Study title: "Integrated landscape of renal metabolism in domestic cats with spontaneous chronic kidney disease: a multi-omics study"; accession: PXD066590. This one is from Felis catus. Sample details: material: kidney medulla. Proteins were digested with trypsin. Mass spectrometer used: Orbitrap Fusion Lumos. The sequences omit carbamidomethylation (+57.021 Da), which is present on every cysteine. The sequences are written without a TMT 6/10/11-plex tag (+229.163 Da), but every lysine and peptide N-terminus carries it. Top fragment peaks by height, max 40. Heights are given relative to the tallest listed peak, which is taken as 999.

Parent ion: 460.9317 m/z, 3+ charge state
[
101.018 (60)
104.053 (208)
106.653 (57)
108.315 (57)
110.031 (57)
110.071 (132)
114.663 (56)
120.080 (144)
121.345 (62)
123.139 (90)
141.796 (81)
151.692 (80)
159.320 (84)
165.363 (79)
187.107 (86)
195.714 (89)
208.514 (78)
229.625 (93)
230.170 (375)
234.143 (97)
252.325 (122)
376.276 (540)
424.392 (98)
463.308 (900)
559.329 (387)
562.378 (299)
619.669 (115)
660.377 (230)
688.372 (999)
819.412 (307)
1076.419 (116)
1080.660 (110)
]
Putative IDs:
1. SLEEMVSK, 0.99
Chemical formula: C54[13C]8H107N11[15N]2O19S
Monoisotopic mass: 1379.7736 Da
Intensity explained: 69%
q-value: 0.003
Protein match: 6-phosphogluconate dehydrogenase, decarboxylating (PGD, A0ABI8A0Y7)
Location: 57-64
Observed mass: 1379.773 Da
Stretches of unproven order: S1-E3
Peak identities: 688.372 -> b4; 463.308 -> y2; 376.276 -> y1; 559.329 -> b3; 230.170 -> cleaved tag; 819.412 -> b5; 562.378 -> y3; 660.377 -> a4; 104.053 -> imm M; 187.107 -> internal VS